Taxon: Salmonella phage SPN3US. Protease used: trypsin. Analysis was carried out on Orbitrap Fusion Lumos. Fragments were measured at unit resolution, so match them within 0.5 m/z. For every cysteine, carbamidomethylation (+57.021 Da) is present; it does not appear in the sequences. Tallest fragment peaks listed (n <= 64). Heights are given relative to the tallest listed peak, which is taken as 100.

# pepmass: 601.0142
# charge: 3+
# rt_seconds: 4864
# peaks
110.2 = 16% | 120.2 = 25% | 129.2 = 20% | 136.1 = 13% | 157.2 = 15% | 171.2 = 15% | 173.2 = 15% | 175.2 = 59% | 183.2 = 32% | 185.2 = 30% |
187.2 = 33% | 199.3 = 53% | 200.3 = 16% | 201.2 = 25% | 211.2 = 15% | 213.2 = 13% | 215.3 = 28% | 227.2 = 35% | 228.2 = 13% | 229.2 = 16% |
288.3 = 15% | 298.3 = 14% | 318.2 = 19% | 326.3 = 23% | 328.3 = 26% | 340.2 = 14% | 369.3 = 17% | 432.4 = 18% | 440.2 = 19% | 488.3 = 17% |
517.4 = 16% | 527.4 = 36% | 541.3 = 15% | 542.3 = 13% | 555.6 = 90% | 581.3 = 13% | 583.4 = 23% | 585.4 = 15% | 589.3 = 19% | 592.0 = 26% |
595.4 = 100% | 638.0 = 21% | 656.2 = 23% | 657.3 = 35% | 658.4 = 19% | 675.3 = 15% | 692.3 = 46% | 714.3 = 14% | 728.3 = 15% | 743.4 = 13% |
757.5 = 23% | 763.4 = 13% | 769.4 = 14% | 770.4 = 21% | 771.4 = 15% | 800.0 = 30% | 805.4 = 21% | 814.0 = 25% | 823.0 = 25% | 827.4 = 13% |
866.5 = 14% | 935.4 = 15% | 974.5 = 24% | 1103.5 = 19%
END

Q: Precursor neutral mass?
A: 1800.021 Da, the result of (m/z minus 1.00728) times 3.

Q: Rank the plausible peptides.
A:
1. RFCLDLLSLRPAAIR: very strong

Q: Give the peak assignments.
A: [(175.2, "y1"), (288.3, "y2"), (527.4, "y5"), (555.6, "y10 2+"), (823.0, "y14 2+"), (692.3, "b5"), (805.4, "b6"), (638.0, "b10 2+"), (757.5, "b13 2+"), (157.2, "y1-H2O"), (675.3, "b5-NH3"), (129.2, "a1"), (814.0, "b14 2+ or y14-H2O 2+"), (595.4, "prec-H2O 3+"), (120.2, "Imm-F")]

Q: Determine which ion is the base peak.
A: What appears at m/z 595.4 is prec-H2O 3+, namely the whole peptide after loss of water.

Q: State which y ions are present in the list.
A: y1, y2, y5, y10 and y14.